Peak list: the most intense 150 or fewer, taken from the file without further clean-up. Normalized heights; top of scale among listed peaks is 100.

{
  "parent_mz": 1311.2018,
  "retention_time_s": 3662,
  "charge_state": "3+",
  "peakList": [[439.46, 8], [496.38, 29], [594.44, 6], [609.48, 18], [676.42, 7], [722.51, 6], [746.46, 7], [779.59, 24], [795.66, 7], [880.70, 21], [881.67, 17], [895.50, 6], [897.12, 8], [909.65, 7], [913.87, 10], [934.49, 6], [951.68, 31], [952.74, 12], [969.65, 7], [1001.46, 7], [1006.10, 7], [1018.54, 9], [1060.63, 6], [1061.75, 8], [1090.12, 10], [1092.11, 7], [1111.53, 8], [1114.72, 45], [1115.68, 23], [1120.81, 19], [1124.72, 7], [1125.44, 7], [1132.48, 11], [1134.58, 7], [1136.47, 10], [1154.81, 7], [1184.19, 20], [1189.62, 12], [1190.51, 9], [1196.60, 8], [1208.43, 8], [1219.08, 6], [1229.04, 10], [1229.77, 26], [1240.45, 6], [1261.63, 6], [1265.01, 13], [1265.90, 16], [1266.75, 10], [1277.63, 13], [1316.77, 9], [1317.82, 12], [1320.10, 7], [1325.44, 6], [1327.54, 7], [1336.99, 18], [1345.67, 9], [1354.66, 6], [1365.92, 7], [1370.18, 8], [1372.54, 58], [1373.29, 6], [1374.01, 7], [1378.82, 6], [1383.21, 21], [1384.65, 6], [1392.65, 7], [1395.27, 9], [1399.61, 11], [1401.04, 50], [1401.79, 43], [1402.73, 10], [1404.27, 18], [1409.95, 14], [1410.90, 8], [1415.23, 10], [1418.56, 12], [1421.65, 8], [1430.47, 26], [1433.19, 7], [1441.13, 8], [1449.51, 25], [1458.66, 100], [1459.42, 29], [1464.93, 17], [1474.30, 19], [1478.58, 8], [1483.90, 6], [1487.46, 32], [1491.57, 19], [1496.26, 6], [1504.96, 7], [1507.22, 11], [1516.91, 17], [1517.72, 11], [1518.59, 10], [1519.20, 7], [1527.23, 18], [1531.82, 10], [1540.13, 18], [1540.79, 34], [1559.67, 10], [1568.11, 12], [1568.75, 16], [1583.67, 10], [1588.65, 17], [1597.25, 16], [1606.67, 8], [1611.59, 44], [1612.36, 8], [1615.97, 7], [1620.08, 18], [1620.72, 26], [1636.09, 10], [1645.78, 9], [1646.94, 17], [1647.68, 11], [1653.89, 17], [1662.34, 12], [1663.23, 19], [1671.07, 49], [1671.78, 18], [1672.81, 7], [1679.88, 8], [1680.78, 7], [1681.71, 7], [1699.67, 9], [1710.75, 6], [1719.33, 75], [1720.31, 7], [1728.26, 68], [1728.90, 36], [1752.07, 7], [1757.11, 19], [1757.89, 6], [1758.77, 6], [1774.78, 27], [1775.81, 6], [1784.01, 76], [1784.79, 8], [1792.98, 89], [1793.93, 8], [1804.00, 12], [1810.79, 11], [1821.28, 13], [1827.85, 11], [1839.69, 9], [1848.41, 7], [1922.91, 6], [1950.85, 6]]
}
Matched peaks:
y4 496.38
y5 609.48
y6 722.51
y7 779.59
y8 880.70
y9 951.68
y10 1114.72
y12 1401.79
y13 1516.91
y14 1645.78
y22²⁺ 1265.01
y24²⁺ 1336.99
y25²⁺ 1372.54
y28²⁺ 1540.13
y29²⁺ 1620.08
b9 1189.62
b23²⁺ 1316.77
b24²⁺ 1409.95
b25²⁺ 1491.57
b29²⁺ 1662.34
b5-H2O 676.42
y27²⁺ or b13-NH3 1458.66
y9 13C 952.74
y10 13C 1115.68
b9 13C 1190.51
y12 13C 1402.73
y13 13C 1517.72
Peptide matches:
1) [Carbamidomethyl]-YQEDTC[Carbamidomethyl]YGDAGSAFAVHDLEEDTWYATGILSFDK, 0.30
2) YQE[Carbamidomethyl]DTC[Carbamidomethyl]YGDAGSAFAVHDLEEDTWYATGILSFDK, 0.20
3) YQED[Carbamidomethyl]TC[Carbamidomethyl]YGDAGSAFAVHDLEEDTWYATGILSFDK, 0.15
4) YQEDTC[Carbamidomethyl]YGDAGSAFAVH[Carbamidomethyl]DLEEDTWYATGILSFDK, 0.05
Localization is not certain.
Neutral mass: 3930.584 Da

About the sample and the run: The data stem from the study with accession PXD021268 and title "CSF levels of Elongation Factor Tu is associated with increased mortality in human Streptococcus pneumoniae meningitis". Sample source (organism): Homo sapiens. Experimental condition: material: cerebrospinal fluid; clinical group: pneumococcal meningitis; time: hospital admission, before antibiotics. Proteolysis: trypsin. The fragmentation method was CID, and the measurements were made on LTQ Orbitrap. Low-resolution MS/MS; allow 0.5 m/z on fragment masses.